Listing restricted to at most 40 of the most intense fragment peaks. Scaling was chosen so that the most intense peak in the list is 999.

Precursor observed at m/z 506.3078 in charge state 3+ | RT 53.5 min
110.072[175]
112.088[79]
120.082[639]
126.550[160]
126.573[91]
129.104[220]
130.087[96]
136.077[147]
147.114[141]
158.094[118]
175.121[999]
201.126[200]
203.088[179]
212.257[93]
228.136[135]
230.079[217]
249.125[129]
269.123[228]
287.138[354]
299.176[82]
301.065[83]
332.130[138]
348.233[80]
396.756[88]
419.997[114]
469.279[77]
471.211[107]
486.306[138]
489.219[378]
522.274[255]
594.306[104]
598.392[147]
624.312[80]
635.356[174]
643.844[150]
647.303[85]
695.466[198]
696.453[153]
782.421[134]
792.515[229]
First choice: INLQQQPPPLQIK, probability 90%
Explained intensity: 16%
Bonds covered: 6 of 12
Residues the ladder does not order: I1-N2, L3-Q4, P9-I12
Peak labels: 129.104: y1-H2O, 130.087: y1-NH3, 147.114: y1, 228.136: b2, 348.233: y6^2+, 396.756: y7^2+, 469.279: b4, 598.392: y5, 792.515: y7

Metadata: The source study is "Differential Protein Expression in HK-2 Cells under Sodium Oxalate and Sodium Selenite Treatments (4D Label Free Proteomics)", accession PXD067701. The sample originates from Homo sapiens. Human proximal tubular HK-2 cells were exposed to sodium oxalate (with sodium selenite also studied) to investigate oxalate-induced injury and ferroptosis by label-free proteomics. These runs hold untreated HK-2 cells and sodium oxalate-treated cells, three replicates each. Sample conditions: strain: HK-2; material: cells. Digestion was done with trypsin. Spectra from Q Exactive, fragmentation method HCD.